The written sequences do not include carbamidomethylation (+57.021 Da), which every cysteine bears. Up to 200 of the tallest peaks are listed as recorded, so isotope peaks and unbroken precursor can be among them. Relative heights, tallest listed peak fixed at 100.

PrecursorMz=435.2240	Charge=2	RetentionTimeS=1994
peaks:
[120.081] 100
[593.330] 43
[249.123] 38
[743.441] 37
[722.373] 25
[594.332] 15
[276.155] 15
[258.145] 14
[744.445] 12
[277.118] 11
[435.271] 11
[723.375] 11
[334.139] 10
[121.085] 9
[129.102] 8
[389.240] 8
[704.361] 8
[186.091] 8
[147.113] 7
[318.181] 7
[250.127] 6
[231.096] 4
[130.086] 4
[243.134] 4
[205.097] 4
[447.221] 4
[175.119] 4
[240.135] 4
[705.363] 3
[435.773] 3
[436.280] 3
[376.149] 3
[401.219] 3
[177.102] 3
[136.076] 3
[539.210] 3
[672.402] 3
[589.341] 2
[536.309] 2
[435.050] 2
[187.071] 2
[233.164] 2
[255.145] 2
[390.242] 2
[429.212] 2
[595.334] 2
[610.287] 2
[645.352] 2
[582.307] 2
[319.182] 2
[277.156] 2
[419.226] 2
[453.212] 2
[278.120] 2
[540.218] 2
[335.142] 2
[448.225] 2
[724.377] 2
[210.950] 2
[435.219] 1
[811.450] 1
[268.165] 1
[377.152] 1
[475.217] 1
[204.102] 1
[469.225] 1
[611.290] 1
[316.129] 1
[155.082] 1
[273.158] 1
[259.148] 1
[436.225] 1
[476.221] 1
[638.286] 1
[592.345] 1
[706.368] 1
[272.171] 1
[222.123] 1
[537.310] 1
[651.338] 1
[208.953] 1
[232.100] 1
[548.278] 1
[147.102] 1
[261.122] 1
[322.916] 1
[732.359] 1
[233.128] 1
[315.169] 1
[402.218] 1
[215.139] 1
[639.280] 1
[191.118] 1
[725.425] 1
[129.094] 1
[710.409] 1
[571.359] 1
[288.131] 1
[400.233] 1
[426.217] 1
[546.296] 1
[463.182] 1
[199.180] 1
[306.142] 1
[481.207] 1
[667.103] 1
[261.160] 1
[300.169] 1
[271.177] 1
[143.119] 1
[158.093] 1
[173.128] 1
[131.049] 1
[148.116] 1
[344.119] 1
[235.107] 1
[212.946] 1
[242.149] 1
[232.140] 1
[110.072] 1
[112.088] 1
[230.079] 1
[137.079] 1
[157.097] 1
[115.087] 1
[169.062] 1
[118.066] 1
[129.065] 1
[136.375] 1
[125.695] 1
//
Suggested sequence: FEGFIQ[Deamidated]K [almost certain]
Modifications: deamidation on Q6
Chemical formula: C42H60N8O12
Calculated mass: 868.4331 Da
Precursor mass error: +0.4 ppm
Share of listed intensity explained: 72%
Source protein: Mitochondrial 10-formyltetrahydrofolate dehydrogenase (ALDH1L2, Q3SY69)
Location: 405-411
Annotated peaks: 147.113 -> y1, 276.155 -> y2, 389.240 -> y3, 536.309 -> y4, 593.330 -> y5, 722.373 -> y6, 277.118 -> b2, 334.139 -> b3, 481.207 -> b4, 129.102 -> y1-H2O, 130.086 -> y1-NH3, 258.145 -> y2-H2O, 704.361 -> y6-H2O, 316.129 -> b3-H2O, 249.123 -> a2, 306.142 -> a3, 453.212 -> a4, 426.217 -> p-H2O^2, 169.062 -> internal EG-H2O, 177.102 -> internal GF-CO, 187.071 -> internal EG, 205.097 -> internal GF, 215.139 -> internal IQ[Deamidated]-CO, 233.164 -> internal FI-CO, 243.134 -> internal IQ[Deamidated], 261.160 -> internal FI, 318.181 -> internal GFI, 447.221 -> internal EGFI, 120.081 -> immonium F, 121.085 -> immonium F M+1, 148.116 -> y1 M+1, 250.127 -> a2 M+1, 259.148 -> y2-H2O M+1, 277.156 -> y2 M+1, 278.120 -> b2 M+1, 319.182 -> internal GFI M+1, 335.142 -> b3 M+1, 390.242 -> y3 M+1, 448.225 -> internal EGFI M+1, 537.310 -> y4 M+1, 594.332 -> y5 M+1, 595.334 -> y5 M+2, 705.363 -> y6-H2O M+1, 706.368 -> y6-H2O M+2, 723.375 -> y6 M+1, 724.377 -> y6 M+2

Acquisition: The analysed material came from Homo sapiens. Digestion of the proteins employed trypsin. The fragmentation method was HCD.